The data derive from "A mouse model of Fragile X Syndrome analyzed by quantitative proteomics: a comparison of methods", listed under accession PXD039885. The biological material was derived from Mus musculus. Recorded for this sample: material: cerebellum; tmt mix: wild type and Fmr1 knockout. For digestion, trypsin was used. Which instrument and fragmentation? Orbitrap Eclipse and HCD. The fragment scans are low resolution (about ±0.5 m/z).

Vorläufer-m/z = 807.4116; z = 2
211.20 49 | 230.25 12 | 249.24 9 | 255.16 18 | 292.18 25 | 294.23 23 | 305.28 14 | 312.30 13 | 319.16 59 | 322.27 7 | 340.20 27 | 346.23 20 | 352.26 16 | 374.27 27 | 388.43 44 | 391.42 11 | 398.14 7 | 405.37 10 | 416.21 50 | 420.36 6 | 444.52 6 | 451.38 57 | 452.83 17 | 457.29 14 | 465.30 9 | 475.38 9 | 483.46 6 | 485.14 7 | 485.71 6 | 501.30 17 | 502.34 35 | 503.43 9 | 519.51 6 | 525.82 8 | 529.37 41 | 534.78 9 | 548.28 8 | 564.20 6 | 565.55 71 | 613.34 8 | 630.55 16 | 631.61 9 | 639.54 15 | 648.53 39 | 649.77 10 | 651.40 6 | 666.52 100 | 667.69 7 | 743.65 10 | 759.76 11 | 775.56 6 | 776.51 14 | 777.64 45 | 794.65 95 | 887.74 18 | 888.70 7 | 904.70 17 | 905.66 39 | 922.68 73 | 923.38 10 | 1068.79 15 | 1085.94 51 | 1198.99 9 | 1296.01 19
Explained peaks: y1 +K[TMTpro] (451.38), y2 +N (565.55), y3 +T (666.52), y4 +Q (794.65), y5 +Q (922.68), y6 +Y (1085.94), y7 +L (1198.99), y8 +P (1296.01), y8^2+ (648.53), b2 +[Acetyl]-M[Oxidation]E (319.16), b3 +P (416.21), b4 +L (529.37), y4-H2O (776.51), y5-H2O (904.70), y6-NH3 (1068.79), b3-H2O (398.14), a3 (388.43), a4 (501.30), y3 iso1 (667.69)
Best candidate: [Acetyl]-M[Oxidation]EPLYQQTNK[TMTpro]
Probability correct: 99%
Molecular formula: C64[13C]7H113N15[15N]2O23S
Theoretical neutral mass: 1612.8091 Da
Error: -0.3 ppm
Bonds covered: 8 of 9
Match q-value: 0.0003
Source protein: Golgi SNAP receptor complex member 2 (Gosr2, O35166)
Organism: Mus musculus
Residues the ladder does not order: M1-E2